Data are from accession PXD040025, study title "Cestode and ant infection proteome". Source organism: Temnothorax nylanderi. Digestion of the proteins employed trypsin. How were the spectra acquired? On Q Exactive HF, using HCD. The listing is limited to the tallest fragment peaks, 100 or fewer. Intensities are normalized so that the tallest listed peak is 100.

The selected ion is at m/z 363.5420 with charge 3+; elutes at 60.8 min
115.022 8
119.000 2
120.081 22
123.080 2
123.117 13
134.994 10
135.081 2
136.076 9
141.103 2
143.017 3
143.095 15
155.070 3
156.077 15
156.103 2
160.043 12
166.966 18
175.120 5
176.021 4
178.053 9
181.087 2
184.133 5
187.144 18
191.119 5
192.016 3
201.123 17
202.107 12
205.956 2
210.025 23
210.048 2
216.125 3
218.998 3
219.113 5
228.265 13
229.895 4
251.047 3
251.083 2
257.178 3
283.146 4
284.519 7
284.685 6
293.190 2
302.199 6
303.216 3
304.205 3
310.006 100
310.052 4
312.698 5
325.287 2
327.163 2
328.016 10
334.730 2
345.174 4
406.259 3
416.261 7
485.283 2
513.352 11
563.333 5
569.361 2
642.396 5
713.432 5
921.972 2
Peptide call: DLFAEPIKR (98%)
Modified residues: none
Theoretical neutral mass: 1087.6026 Da
Precursor error: +1.4 ppm
Explained intensity: 16%
Bond coverage: 5 of 8
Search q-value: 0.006
Ion assignments: 120.081 (F immonium) | 201.123 (a_2) | 513.352 (y_4) | 175.120 (y_1) | 642.396 (y_5) | 713.432 (y_6) | 312.698 (y_5-H2O^2) | 257.178 (y_4^2) | 303.216 (y_2)